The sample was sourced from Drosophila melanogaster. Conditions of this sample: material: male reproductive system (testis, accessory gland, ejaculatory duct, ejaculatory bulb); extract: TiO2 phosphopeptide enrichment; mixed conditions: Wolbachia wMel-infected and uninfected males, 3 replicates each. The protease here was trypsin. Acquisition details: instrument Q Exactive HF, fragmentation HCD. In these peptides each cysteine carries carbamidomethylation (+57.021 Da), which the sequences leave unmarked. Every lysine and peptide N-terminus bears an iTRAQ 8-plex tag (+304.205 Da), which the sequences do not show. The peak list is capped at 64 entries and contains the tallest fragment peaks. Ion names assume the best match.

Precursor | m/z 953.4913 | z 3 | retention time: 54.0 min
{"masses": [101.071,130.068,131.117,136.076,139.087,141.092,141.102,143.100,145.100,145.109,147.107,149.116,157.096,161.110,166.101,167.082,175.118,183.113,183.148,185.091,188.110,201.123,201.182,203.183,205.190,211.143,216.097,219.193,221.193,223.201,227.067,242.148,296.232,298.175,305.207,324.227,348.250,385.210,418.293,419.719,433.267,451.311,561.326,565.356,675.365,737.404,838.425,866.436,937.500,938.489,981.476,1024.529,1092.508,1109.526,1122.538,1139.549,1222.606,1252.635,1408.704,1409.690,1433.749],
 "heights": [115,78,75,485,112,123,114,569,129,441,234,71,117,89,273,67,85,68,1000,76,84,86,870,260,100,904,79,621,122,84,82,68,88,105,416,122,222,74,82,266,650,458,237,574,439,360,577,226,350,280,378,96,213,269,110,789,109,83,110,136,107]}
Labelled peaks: int. PL-CO = 183.148, int. PL = 211.143, b7 = 1139.549, b1 = 433.267, b4 = 838.425, y2 = 565.356, immonium Y = 136.076, y1 = 451.311, b3 = 675.365, cleaved tag = 305.207, y6 = 981.476, y4 = 737.404, b5 = 937.500, y7 = 1109.526, b2 = 561.326, y5 = 866.436, y7-NH3 = 1092.508, b10-NH3 = 1409.690, int. PLI = 324.227, int. SP-CO = 157.096, immonium Q = 101.071, b7-NH3 = 1122.538, b10-H2O = 1408.704, y8 = 1222.606, int. SPL = 298.175, b6 = 1024.529, int. IS = 201.123, b8 = 1252.635, int. SP = 185.091, int. IS-H2O = 183.113, int. IQ = 242.148, int. SP-H2O = 167.082
Peptide call: QQNYVSDISSPLIQDEGDNK 0.99
Modified residues: only the fixed ones
Calculated monoisotopic mass: 2857.4555 Da
Precursor error: -1.2 ppm
Share of listed intensity explained: 63%
Backbone bonds with an ion: 15 of 19
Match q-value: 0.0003
Neutral mass: 2857.452 Da
Order not fixed by the main ion series: S9-L12, G17-D18